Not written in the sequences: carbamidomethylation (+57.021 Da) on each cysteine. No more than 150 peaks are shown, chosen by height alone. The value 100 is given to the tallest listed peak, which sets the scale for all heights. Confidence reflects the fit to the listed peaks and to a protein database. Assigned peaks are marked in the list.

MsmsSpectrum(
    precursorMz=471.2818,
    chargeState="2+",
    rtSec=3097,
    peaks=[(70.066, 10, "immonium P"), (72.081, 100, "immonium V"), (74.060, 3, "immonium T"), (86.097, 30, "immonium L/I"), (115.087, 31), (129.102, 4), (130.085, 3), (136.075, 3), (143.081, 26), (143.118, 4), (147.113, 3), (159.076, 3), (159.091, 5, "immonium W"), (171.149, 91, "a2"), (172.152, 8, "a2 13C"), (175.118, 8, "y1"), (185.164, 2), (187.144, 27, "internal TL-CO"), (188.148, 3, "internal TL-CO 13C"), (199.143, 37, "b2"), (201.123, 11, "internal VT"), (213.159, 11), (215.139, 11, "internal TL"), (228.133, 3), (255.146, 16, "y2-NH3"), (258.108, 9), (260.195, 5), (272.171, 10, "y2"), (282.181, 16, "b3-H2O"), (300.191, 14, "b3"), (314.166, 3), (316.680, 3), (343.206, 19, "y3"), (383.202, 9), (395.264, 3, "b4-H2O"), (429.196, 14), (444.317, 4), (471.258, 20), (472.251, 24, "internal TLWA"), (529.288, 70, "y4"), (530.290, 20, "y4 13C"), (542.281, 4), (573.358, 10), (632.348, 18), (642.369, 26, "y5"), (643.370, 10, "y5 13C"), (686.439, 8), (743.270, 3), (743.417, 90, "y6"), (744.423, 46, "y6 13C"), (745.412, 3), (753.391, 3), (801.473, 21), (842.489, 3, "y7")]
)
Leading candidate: VVTLWAPR [99%]
Modifications: none
Chemical formula: C45H72N12O10
Theoretical neutral mass: 940.5494 Da
Mass error: -0.4 ppm
Protein: Primosomal protein (RAM_04410, A0A9R0U695)
Location: 17-24
Neutral mass: 940.549 Da
Specificity: one end was not made by the enzyme

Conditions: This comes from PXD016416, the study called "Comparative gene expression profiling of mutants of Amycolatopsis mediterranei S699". The origin of the sample is Amycolatopsis mediterranei S699. Conditions of this sample: material: cells. Digestion of the proteins employed trypsin. Recorded on Q Exactive.